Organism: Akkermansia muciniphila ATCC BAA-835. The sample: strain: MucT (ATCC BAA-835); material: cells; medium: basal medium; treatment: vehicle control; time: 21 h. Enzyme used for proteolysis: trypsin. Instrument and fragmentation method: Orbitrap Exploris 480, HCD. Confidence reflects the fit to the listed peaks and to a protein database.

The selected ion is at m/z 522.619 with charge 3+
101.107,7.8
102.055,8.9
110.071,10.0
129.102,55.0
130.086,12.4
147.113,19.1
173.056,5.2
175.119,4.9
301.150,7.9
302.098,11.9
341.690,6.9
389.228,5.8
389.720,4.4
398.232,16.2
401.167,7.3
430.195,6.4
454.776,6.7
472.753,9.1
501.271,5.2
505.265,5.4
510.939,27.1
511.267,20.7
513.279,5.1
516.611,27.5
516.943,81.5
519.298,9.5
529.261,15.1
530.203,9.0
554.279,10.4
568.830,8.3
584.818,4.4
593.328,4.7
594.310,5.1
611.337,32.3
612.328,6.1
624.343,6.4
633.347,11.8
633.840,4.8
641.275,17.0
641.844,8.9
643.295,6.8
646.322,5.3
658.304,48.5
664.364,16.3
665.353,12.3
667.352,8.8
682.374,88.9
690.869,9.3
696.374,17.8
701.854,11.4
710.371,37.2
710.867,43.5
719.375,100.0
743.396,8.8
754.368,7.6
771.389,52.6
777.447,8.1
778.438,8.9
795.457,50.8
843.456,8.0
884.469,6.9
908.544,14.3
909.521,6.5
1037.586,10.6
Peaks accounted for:
| m/z | ion |
|---|---|
| 147.113 | y1 |
| 611.337 | y5 |
| 682.374 | y6 |
| 341.690 | y6(2+) |
| 795.457 | y7 |
| 398.232 | y7(2+) |
| 908.544 | y8 |
| 454.776 | y8(2+) |
| 1037.586 | y9 |
| 519.298 | y9(2+) |
| 568.830 | y10(2+) |
| 633.347 | y11(2+) |
| 690.869 | y12(2+) |
| 719.375 | y13(2+) |
| 301.150 | b3 |
| 430.195 | b4 |
| 529.261 | b5 |
| 658.304 | b6 |
| 771.389 | b7 |
| 884.469 | b8 |
| 584.818 | b11(2+) |
| 641.844 | b12(2+) |
| 710.371 | b13(2+) |
| 129.102 | y1-18 |
| 130.086 | y1-17 |
| 594.310 | y5-17 |
| 665.353 | y6-17 |
| 778.438 | y7-17 |
| 389.720 | y7-17(2+) |
| 624.343 | y11-18(2+) |
| 710.867 | y13-17(2+) |
| 641.275 | b6-17 |
| 754.368 | b7-17 |
| 701.854 | b13-17(2+) |
| 101.107 | a1 |
| 743.396 | a7 |
| 516.611 | p-18(3+) |
| 516.943 | p-17(3+) |
| 173.056 | internal-GD |
| 302.098 | internal-GDE |
| 401.167 | internal-GDEV |
| 102.055 | imm(E) |
| 110.071 | imm(H) |
Best candidate: KGDEVEIIAGRNHK
How sure: confident
PTMs: none; Formula: C66H112N22O22; Explained intensity: 83%; Bond coverage: 12 of 13; Protein match: Large ribosomal subunit protein uL24 (rplX, B2UQM2); Residues: 7-20; Order not shown by the fragments: G10-R11